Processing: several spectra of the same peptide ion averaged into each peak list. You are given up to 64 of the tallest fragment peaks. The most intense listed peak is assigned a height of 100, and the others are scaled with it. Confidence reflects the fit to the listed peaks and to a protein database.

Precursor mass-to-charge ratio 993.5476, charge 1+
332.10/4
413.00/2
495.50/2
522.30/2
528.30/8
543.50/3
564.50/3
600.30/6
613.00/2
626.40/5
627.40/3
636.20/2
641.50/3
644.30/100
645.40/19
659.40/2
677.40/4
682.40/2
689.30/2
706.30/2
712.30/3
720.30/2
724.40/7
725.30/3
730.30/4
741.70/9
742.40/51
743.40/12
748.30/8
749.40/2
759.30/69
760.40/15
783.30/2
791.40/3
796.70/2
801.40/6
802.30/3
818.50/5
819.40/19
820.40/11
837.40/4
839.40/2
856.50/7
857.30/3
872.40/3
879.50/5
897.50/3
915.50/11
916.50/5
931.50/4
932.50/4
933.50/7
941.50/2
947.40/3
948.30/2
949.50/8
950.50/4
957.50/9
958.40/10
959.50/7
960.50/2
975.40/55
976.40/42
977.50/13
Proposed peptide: HPDTLLAAR [very high, 99%]
Modifications: none | Molecular formula: C43H72N14O13 | Calculated monoisotopic mass: 992.5403 Da | Backbone bonds with an ion: 4 of 8 | Stretches of unproven order: H1-P2, T4-A7
Interpreted peaks:
332.10/4 "unknown"
413.00/2 "unknown"
495.50/2 "unknown"
522.30/2 "unknown"
528.30/8 "unknown"
543.50/3 "unknown"
564.50/3 "unknown"
600.30/6 "unknown"
613.00/2 "unknown"
626.40/5 "unknown"
627.40/3 "unknown"
636.20/2 "unknown"
641.50/3 "unknown"
644.30/100 "y6"
645.40/19 "y6 isotope"
659.40/2 "unknown"
677.40/4 "unknown"
682.40/2 "unknown"
689.30/2 "unknown"
706.30/2 "unknown"
712.30/3 "unknown"
720.30/2 "unknown"
724.40/7 "unknown"
725.30/3 "unknown"
730.30/4 "unknown"
741.70/9 "unknown"
742.40/51 "y7-NH3"
743.40/12 "y7-NH3 isotope"
748.30/8 "b7"
749.40/2 "b7 isotope"
759.30/69 "y7"
760.40/15 "y7 isotope"
783.30/2 "unknown"
791.40/3 "unknown"
796.70/2 "unknown"
801.40/6 "unknown"
802.30/3 "unknown"
818.50/5 "unknown"
819.40/19 "b8"
820.40/11 "b8 isotope"
837.40/4 "unknown"
839.40/2 "unknown"
856.50/7 "unknown"
857.30/3 "unknown"
872.40/3 "unknown"
879.50/5 "unknown"
897.50/3 "unknown"
915.50/11 "unknown"
916.50/5 "unknown"
931.50/4 "unknown"
932.50/4 "unknown"
933.50/7 "unknown"
941.50/2 "unknown"
947.40/3 "unknown"
948.30/2 "unknown"
949.50/8 "unknown"
950.50/4 "unknown"
957.50/9 "unknown"
958.40/10 "unknown"
959.50/7 "unknown"
960.50/2 "unknown"
975.40/55 "p-H2O"
976.40/42 "unknown"
977.50/13 "unknown"

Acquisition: Origin (species): Escherichia coli. How were the ions fragmented? By CID. The fragment scans are low resolution (about ±0.5 m/z).